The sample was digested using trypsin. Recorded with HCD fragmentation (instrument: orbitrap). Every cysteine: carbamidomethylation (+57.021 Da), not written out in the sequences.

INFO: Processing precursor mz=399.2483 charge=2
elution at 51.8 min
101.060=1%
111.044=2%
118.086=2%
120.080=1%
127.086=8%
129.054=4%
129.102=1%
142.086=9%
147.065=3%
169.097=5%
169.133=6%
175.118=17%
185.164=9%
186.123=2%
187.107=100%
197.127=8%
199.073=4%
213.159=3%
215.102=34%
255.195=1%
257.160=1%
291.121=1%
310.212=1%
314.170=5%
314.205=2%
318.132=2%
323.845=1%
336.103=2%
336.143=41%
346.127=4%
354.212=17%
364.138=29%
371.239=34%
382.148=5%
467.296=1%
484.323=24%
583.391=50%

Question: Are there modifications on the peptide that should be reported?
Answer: No modification to report.

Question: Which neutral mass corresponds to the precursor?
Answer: By the relation M = (m/z − 1.00728) × 2, M is 796.482 Da.

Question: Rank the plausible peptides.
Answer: DVVLPVR (confidence 0.95)

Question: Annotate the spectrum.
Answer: a2 187.107 | y5 583.391 | y3 371.239 | b2 215.102 | y4 484.323 | y1 175.118 | y3-NH3 354.212 | VL-CO internal 185.164 | PV internal 197.127 | PV-CO internal 169.133 | b3 314.170 | VL internal 213.159 | y2-NH3 257.160 | y4-NH3 467.296 | VLP internal 310.212

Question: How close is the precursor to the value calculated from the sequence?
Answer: Calculation gives m/z 399.2476, hence an error of +1.7 ppm.

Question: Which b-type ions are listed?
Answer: b2 and b3.